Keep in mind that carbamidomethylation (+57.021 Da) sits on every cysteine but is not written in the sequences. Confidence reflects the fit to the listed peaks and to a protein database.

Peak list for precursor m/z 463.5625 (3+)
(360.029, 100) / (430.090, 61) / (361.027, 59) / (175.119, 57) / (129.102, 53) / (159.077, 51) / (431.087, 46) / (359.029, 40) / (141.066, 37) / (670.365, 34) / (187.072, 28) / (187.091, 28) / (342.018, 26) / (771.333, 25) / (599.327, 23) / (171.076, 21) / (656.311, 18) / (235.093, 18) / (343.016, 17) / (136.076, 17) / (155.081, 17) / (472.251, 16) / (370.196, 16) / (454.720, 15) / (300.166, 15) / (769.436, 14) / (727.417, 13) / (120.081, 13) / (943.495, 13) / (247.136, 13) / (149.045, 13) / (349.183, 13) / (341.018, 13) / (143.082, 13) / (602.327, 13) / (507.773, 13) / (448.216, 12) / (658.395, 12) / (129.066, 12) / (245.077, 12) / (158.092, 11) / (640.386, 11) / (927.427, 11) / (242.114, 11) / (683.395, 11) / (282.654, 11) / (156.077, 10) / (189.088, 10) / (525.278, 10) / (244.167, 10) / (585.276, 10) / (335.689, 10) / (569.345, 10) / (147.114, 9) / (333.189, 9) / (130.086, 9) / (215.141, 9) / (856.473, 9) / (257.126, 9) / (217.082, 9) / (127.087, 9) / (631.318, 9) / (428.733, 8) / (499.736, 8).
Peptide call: GESTASSVAHLSSR, probability 0.99
Formula: C55H93N19O23
Calculated monoisotopic mass: 1387.6692 Da
Matched intensity: 26%
Backbone bonds with an ion: 10 of 13
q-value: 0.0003
Observed mass: 1387.666 Da
Ion assignments: 158.092 y1-NH3, 159.077 a2, 175.119 y1, 187.072 b2, 300.166 y5 2+, 335.689 y6 2+, 349.183 y3, 428.733 y8 2+, 472.251 y9 2+, 507.773 y10 2+, 599.327 y5, 670.365 y6, 769.436 y7, 856.473 y8, 927.427 b10, 943.495 y9

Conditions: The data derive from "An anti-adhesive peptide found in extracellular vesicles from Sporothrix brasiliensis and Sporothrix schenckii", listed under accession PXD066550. This one is from Sporothrix sp. Protease used: trypsin. The instrument in this experiment was Orbitrap Exploris 480; ions were fragmented by HCD.